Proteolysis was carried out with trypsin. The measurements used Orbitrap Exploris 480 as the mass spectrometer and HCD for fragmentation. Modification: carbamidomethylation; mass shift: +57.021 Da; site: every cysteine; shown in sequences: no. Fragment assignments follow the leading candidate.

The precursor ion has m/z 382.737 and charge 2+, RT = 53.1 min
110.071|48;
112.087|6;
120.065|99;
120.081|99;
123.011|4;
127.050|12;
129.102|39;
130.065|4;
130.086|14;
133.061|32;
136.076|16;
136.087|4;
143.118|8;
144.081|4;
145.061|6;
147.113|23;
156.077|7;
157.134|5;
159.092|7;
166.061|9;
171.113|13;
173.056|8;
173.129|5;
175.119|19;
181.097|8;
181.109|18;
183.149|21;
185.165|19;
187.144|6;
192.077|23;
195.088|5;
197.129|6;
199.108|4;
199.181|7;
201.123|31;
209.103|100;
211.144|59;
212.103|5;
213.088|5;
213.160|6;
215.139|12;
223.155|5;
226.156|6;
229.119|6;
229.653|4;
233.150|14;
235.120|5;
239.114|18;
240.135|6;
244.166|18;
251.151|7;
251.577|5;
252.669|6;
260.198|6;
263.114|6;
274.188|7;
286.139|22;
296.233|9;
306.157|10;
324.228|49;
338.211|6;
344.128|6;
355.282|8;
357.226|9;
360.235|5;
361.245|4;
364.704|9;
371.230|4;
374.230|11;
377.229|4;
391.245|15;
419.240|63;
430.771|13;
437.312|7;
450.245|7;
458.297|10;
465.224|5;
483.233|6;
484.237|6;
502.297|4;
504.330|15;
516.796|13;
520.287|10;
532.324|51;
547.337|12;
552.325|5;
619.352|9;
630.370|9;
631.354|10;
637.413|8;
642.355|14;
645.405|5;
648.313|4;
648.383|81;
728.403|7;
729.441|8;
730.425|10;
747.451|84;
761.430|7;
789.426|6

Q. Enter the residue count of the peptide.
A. A total of 7 residues.

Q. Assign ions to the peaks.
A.
ion	m/z
y1 +T	120.065
y2 +L	233.150
b2 +AH	209.103
b3 +P	306.157
b4 +L	419.240
b5 +I	532.324
b6 +L	645.405
y2-H2O	215.139
y6-H2O++	338.211
a2	181.109
a4	391.245
a5	504.330
PLI internal	324.228
PLIL internal	437.312
imm(H)	110.071

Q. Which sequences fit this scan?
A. AHPLILT
Match probability: 0.95

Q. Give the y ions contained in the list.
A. y1 and y2.

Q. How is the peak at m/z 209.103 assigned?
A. m/z 209.103 is identified as b2, representing the first 2 residues (AH), charge 1+.

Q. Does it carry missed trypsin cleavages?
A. None were missed.